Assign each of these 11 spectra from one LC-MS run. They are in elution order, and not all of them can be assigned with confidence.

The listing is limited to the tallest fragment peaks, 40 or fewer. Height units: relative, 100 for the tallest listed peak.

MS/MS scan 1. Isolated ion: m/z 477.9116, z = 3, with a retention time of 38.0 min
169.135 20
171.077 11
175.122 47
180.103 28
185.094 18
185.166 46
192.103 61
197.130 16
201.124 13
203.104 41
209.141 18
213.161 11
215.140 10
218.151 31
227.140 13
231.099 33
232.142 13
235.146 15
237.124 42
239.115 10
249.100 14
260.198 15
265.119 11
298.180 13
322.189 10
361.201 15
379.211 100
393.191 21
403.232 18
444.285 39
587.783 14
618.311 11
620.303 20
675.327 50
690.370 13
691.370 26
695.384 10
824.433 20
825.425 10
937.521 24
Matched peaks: 201.124 [y2-NH3], 218.151 [y2], 237.124 [a2], 265.119 [b2], 298.180 [internal-P(ox)LA], 444.285 [y4], 695.384 [y6], 824.433 [y7], 937.521 [y8]
Proposed peptide: YTTELENHP(ox)LAK
Probability: 70%
Neutral mass: 1430.713 Da

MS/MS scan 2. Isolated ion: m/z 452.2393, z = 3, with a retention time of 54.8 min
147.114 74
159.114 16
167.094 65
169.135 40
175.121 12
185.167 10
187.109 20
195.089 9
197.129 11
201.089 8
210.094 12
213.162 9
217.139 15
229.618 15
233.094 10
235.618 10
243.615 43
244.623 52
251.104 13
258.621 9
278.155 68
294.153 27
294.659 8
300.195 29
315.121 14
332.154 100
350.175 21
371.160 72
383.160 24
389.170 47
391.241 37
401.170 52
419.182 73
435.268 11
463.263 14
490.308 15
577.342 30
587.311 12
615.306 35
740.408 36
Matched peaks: 147.114 [y1], 159.114 [internal-SV-CO], 167.094 [a1], 169.135 [internal-PV-CO], 185.167 [internal-VI-CO], 187.109 [internal-SV], 195.089 [b1], 197.129 [internal-PV], 201.089 [b3-H2O++], 210.094 [b3++], 213.162 [internal-VI], 233.094 [internal-YS-H2O], 251.104 [internal-YS], 258.621 [b4++], 278.155 [y2], 300.195 [internal-SVI], 350.175 [internal-VYS], 391.241 [y3], 401.170 [b3-H2O], 419.182 [b3], 490.308 [y4], 577.342 [y5], 587.311 [a5], 615.306 [b5], 740.408 [y6]
Proposed peptide: (cam)-HHSPVYSVIMK
Probability: 40%
Also possible: H(cam)HSPVYSVIMK - 30%; HH(cam)SPVYSVIMK - 15%
Organism: Bombyx mori
Neutral mass: 1353.696 Da

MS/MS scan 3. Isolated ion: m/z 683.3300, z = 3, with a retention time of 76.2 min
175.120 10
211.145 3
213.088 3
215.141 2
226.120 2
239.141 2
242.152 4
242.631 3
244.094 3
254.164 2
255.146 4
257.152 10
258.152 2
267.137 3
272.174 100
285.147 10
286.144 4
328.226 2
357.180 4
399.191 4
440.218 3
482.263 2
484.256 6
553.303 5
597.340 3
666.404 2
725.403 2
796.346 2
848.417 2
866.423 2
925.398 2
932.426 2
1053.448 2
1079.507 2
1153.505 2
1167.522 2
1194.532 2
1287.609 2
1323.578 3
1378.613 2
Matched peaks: 175.120 [y1], 211.145 [internal-LP], 213.088 [internal-PD], 226.120 [internal-PQ], 242.152 [internal-QL], 242.631 [y4++], 244.094 [internal-EN], 254.164 [y2-H2O], 255.146 [y2-NH3], 258.152 [a2], 272.174 [y2], 286.144 [b2], 484.256 [y4], 597.340 [y5], 725.403 [y6], 1194.532 [b10], 1323.578 [b11]
Proposed peptide: (carb)-LENPQHGNFNEQLPDPR
Probability: 35%
Neutral mass: 2046.968 Da

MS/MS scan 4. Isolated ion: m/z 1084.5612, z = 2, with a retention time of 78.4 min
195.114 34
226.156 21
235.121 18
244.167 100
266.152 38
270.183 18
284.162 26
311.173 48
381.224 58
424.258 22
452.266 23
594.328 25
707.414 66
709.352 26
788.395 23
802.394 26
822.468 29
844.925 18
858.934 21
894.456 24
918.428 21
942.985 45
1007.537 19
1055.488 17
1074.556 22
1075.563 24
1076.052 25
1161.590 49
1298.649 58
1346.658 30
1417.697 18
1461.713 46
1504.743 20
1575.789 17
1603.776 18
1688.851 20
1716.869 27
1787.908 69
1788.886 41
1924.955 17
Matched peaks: 195.114 [b2-H2O], 226.156 [y2-H2O], 235.121 [internal-HP], 244.167 [y2], 266.152 [b3-H2O], 284.162 [b3], 311.173 [internal-PVN], 381.224 [y3], 424.258 [internal-PVNL], 452.266 [y4], 594.328 [b6], 707.414 [b7], 709.352 [b13++], 802.394 [b14++], 822.468 [y7], 844.925 [y14++], 858.934 [b15++], 894.456 [b16++], 942.985 [y16++], 1007.537 [b9], 1074.556 [y9], 1075.563 [parent-H2O++], 1076.052 [parent-NH3++], 1161.590 [y10], 1298.649 [y11], 1346.658 [b12], 1417.697 [b13], 1461.713 [y12], 1575.789 [a14], 1603.776 [b14], 1688.851 [y14], 1716.869 [b15], 1787.908 [b16], 1924.955 [b17]
Proposed peptide: (+26)-VSAPVNLYHSHDAWLAHPK
Probability: 80%
Neutral mass: 2167.108 Da

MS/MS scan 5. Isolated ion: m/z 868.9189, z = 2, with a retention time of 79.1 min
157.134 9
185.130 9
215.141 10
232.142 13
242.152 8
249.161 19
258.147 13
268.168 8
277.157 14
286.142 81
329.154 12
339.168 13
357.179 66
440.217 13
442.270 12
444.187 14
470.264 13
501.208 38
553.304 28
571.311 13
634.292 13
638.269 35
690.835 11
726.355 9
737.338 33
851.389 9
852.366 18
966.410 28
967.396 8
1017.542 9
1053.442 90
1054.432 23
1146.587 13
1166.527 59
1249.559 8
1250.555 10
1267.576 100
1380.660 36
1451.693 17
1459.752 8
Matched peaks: 157.134 [internal-LA-CO], 185.130 [internal-LA], 215.141 [internal-LT], 232.142 [y2], 242.152 [internal-GLA], 258.147 [a3], 286.142 [b3], 339.168 [b4-H2O], 357.179 [b4], 442.270 [a5], 444.187 [y4], 470.264 [b5], 501.208 [y5], 553.304 [b6-H2O], 571.311 [b6], 634.292 [y12++], 638.269 [y6], 690.835 [y13++], 726.355 [y14++], 737.338 [y7], 852.366 [y8], 966.410 [y9], 1053.442 [y10], 1166.527 [y11], 1249.559 [y12-H2O], 1250.555 [y12-NH3], 1267.576 [y12], 1380.660 [y13], 1451.693 [y14]
Proposed peptide: DGLALTLSNDVHGN(-nh3)DGR
Probability: 75%
Neutral mass: 1735.823 Da

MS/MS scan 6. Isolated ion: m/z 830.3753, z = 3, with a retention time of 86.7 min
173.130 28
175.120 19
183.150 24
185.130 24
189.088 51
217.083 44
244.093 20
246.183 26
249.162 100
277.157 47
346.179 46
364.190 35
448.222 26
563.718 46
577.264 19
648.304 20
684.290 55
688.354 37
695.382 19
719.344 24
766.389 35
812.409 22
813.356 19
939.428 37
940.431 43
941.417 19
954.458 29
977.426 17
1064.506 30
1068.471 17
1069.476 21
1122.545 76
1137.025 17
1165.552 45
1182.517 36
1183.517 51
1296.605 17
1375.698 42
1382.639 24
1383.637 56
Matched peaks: 189.088 [a2], 217.083 [b2], 246.183 [y2], 695.382 [y6], 954.458 [y9], 1122.545 [y11], 1137.025 [y21++]
Proposed peptide: SESGQDLEIEIQPASGDSAYQVK plus a calcium ion in place of two protons (+37.947 Da), site not determined
Probability: 40%
Neutral mass: 2488.104 Da

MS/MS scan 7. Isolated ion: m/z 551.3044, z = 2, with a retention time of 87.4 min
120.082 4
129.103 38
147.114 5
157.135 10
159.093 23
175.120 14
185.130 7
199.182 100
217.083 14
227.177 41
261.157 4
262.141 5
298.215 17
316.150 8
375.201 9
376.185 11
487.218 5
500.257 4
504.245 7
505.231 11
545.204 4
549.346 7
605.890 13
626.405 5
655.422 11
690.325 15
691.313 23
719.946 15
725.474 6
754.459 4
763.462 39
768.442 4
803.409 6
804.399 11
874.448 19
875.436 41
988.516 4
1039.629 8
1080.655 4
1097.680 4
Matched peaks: 129.103 [y1-H2O], 147.114 [y1], 157.135 [internal-IA-CO], 159.093 [immonium W], 185.130 [internal-IA], 199.182 [a2], 227.177 [b2], 261.157 [y2], 298.215 [b3], 376.185 [y3], 487.218 [y4-H2O], 500.257 [internal-ALWE], 505.231 [y4], 545.204 [internal-WEN(deam)N], 691.313 [y5], 804.399 [y6], 875.436 [y7], 988.516 [y8]
Proposed peptide: LIALWEN(deam)NK
Probability: 50%
Also possible: LIALWENN(deam)K - 45%
Neutral mass: 1100.594 Da

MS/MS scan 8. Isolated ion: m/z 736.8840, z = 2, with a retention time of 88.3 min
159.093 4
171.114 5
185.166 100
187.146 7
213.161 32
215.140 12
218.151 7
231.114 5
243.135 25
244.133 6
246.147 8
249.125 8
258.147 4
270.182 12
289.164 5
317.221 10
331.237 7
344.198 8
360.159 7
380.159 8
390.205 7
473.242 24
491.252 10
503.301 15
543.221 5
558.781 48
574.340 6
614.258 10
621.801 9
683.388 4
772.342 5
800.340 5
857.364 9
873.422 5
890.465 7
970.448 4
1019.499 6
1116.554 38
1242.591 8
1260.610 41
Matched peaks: 159.093 [immonium W], 171.114 [internal-IG], 185.166 [a2], 213.161 [b2], 258.147 [internal-IGS], 270.182 [b3], 317.221 [y3], 380.159 [internal-PEH(ox)], 503.301 [y4], 543.221 [internal-PEH(ox)Y], 558.781 [y9++], 574.340 [y5], 614.258 [internal-PEH(ox)YA], 621.801 [y11-H2O++], 800.340 [internal-PEH(ox)YAW], 873.422 [y7-NH3], 890.465 [y7], 1019.499 [y8], 1116.554 [y9], 1242.591 [y11-H2O], 1260.610 [y11]
Proposed peptide: VIGSPEH(ox)YAWGIK
Probability: 70%
Neutral mass: 1471.753 Da

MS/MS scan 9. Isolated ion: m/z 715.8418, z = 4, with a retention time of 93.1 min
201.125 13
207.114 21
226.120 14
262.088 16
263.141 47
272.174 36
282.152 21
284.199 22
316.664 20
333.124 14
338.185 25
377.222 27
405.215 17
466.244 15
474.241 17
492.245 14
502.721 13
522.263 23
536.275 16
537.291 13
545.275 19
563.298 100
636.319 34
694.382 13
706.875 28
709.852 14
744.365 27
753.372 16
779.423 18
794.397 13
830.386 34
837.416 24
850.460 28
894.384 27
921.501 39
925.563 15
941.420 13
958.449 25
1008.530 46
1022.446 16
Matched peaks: 226.120 [internal-PQ], 282.152 [y4++], 284.199 [b3], 316.664 [y5++], 338.185 [y2], 466.244 [y3], 502.721 [y8-H2O++], 522.263 [b10++], 563.298 [y4], 636.319 [b12++], 694.382 [b7], 709.852 [b13++], 744.365 [b14-H2O++], 753.372 [b14++], 830.386 [y7-CH4SO], 837.416 [b16-H2O++], 894.384 [y7], 958.449 [y8-CH4SO], 1022.446 [y8]
Proposed peptide: AIVMAHAPDHVEFSVSFQDM(ox)S(-h2o)PQYR
Probability: 45%
Also possible: AIVMAHAPDHVEFSVSFQD(-h2o)M(ox)SPQYR - 35%
Neutral mass: 2859.338 Da

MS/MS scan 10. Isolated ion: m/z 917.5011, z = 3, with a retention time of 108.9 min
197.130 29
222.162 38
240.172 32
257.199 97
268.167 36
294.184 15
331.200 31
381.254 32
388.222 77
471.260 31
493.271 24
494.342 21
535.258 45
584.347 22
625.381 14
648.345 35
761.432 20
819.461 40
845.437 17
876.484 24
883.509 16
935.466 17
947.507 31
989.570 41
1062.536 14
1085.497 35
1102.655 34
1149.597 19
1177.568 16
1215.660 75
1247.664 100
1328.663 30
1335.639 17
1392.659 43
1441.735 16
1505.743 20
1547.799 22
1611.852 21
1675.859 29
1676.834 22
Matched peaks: 197.130 [internal-PV], 240.172 [b2-NH3], 257.199 [b2], 268.167 [internal-PVA], 331.200 [y3], 381.254 [internal-PVAL], 388.222 [y4], 471.260 [y5-CH4SO], 494.342 [internal-PVALL], 535.258 [y5], 584.347 [y6-CH4SO], 625.381 [internal-PVALLM], 648.345 [y6], 761.432 [y7], 883.509 [y8-CH4SO], 935.466 [y17++], 947.507 [y8], 1062.536 [y9], 1149.597 [y21++], 1177.568 [y10], 1215.660 [y23-CH4SO++], 1247.664 [y23++], 1328.663 [y13-CH4SO], 1335.639 [y12], 1392.659 [y13], 1505.743 [y14], 1611.852 [y16-CH4SO], 1675.859 [y16]
Proposed peptide: KKPVALLMH(cam)GLLGSADDWLLM(ox)GPSK
Probability: 70%
Neutral mass: 2749.481 Da

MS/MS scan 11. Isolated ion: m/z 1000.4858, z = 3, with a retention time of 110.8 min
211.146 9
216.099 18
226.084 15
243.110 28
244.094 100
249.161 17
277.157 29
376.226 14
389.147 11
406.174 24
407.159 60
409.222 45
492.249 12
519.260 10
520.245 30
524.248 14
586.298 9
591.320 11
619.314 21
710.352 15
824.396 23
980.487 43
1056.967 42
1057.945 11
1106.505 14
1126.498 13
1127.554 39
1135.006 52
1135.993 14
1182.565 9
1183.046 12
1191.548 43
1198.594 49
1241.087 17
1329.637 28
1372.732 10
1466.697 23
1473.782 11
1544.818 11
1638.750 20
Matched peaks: 376.226 [internal-YLV], 409.222 [y3], 524.248 [y4], 710.352 [y6], 824.396 [y7], 980.487 [y9], 1127.554 [y10], 1198.594 [y11], 1329.637 [y12], 1466.697 [y13], 1638.750 [y15]
Proposed peptide: QYLVLGVGTNW(ox)NGDHMAFGVNSVDSFR
Probability: 90%
Precursor error: +10.8 ppm
Neutral mass: 2998.436 Da
Residues whose order the peaks leave open: Q1-N12, G13-D14, G19-V20, S22-V23, S25-R27

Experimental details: Source organism: Bombyx mori. Experimental condition: material: whole animal; time: egg, freshly laid (white); stage: egg. Digest: trypsin. These are HCD spectra acquired on Orbitrap Exploris 480.